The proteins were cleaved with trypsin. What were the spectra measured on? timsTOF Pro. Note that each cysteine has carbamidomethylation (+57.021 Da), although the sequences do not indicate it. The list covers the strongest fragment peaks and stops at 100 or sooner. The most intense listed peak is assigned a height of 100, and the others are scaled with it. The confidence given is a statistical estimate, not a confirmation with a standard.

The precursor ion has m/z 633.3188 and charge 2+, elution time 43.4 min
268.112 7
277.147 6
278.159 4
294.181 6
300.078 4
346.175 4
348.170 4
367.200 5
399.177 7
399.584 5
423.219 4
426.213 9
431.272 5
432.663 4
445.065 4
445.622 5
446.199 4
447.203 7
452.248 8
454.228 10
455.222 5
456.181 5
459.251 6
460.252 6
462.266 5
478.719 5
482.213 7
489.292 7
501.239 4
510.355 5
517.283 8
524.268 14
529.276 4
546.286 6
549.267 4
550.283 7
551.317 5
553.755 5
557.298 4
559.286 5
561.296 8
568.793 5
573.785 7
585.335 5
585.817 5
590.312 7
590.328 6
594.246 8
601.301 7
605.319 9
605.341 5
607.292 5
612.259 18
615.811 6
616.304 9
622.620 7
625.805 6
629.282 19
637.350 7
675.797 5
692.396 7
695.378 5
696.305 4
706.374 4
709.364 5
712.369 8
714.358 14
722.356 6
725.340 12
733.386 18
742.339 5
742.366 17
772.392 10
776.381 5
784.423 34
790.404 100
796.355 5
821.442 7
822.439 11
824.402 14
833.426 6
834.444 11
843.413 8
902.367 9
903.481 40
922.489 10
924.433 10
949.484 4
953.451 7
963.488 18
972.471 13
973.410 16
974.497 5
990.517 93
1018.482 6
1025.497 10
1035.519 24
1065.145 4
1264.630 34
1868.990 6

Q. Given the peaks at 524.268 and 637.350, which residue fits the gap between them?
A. A difference of 113.082 is observed; it matches leucine or isoleucine (L/I), residue mass 113.084.

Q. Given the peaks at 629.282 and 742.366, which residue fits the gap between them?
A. Gap 113.084: leucine or isoleucine (L/I), residue mass 113.084.

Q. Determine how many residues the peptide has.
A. Length: 10 residues.

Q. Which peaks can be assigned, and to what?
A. {"y(7)-H2O": 903.48, "y(6)": 784.42, "y(8)": 1035.52, "b(5)": 629.28, "b(5)-NH3": 612.26, "b(6)": 742.37, "y(4)": 524.27, "b(6)-NH3": 725.34, "b(7)": 843.41, "y(5)": 637.35, "b(4)": 482.21, "internal NHF": 399.18, "y(8)-NH3": 1018.48, "y(2)": 294.18, "y(9)-NH3++": 559.29, "y(3)": 423.22}

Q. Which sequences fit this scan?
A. MVNHFITEFK
Posterior probability: 99%